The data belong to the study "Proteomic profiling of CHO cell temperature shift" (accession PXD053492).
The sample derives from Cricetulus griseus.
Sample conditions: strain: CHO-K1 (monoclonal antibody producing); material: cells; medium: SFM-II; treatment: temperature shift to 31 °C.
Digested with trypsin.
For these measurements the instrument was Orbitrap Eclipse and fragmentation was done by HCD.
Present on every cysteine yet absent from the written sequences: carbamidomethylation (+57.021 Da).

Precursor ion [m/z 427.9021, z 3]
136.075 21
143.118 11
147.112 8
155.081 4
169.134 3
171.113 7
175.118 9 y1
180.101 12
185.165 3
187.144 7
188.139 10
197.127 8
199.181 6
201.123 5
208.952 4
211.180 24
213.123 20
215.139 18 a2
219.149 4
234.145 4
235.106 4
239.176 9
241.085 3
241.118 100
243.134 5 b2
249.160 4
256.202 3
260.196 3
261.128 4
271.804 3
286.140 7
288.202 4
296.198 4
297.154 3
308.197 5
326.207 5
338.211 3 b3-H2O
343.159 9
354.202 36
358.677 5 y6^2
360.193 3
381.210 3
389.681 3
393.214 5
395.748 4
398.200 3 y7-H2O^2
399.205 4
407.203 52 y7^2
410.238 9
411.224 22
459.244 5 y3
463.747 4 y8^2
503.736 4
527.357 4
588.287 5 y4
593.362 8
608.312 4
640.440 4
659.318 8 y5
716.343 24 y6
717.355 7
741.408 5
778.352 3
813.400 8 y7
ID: ELLLPGAEFHR 0.99
Modifications: none; Error: -2.5 ppm; Share of listed intensity explained: 25%; Backbone bonds with an ion: 8 of 10; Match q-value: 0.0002; Precursor neutral mass: 1280.684 Da; Peptide ends: one end was not made by the enzyme